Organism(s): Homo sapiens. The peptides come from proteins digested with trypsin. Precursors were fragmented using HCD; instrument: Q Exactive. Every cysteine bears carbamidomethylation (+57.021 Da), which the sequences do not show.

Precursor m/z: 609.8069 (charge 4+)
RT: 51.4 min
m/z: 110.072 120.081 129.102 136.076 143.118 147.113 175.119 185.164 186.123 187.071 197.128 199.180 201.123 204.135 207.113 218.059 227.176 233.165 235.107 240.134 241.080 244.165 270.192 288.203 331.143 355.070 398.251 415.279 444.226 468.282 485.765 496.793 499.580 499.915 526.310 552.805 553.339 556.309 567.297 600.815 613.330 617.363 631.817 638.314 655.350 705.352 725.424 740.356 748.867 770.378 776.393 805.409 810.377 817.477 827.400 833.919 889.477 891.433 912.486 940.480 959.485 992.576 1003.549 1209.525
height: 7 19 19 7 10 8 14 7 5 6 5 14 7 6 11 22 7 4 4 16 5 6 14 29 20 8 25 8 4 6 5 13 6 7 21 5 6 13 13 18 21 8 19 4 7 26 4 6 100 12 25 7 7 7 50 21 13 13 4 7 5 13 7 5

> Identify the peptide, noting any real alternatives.
RLQQEDGISFEYHRYPELR (confidence 0.99)

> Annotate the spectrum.
110.07 = imm(H), 120.08 = imm(F), 136.08 = imm(Y), 175.12 = y1, 201.12 = internal-IS, 207.11 = internal-SF-CO, 235.11 = internal-SF, 270.19 = b2, 288.20 = y2, 398.25 = b3, 485.77 = y7++, 499.58 = y11+++, 499.92 = y11+++ 13C, 526.31 = b4, 567.30 = y8++, 631.82 = y9++, 655.35 = b5, 705.35 = y10++, 740.36 = y11-NH3++, 748.87 = y11++, 770.38 = b6, 805.41 = y12++, 810.38 = b7-NH3, 827.40 = b7, 833.92 = y13++, 891.43 = y14++, 912.49 = a8, 940.48 = b8

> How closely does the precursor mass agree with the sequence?
We calculate m/z 609.8068, so the error is +0.1 ppm.

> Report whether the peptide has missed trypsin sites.
2 in total, after R1 and R14.

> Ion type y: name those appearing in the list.
y1, y2, y7, y8, y9, y10, y11, y12, y13 and y14.

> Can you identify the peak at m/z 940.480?
The peak at m/z 940.480 is assigned to b8, which represents the first 8 residues (RLQQEDGI), charge 1+.